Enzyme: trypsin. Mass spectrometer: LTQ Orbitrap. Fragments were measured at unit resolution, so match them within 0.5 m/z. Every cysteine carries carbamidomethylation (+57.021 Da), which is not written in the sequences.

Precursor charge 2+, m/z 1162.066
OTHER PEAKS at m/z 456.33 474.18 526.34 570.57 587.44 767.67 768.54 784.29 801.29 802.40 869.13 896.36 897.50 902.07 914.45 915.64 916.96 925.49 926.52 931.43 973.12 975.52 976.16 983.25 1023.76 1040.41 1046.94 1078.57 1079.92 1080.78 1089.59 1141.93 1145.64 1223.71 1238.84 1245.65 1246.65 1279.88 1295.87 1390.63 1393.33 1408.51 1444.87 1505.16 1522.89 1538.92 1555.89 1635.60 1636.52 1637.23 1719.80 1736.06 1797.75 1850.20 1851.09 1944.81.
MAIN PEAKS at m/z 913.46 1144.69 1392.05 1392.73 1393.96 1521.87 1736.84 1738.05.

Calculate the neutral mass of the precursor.
Subtract 1.00728 from the m/z and multiply the result by 2: 2322.117 Da.

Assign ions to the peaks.
b4-H2O (456.33) | b4 (474.18) | y4 (526.34) | b5 (587.44) | y6 (768.54) | b7 (802.40) | y14++ (869.13) | b8-H2O (913.46) | y15++ (925.49) | b8 (931.43) | y8 (1078.57) | b11 (1245.65) | b11 isotope (1246.65) | y10 (1295.87) | b12-H2O (1390.63) | y11 (1392.73) | b12 (1408.51) | y12 (1521.87) | y12 isotope (1522.89) | b13 (1555.89) | y13 (1635.60) | y13 isotope (1636.52) | y14-NH3 (1719.80) | y14 (1736.84) | b15 (1797.75) | b16 (1944.81)

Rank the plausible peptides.
ENMVITNEPGCYFNQFLIK[Label:13C(6)]
Assignment confidence: very high

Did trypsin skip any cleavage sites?
Count: 0.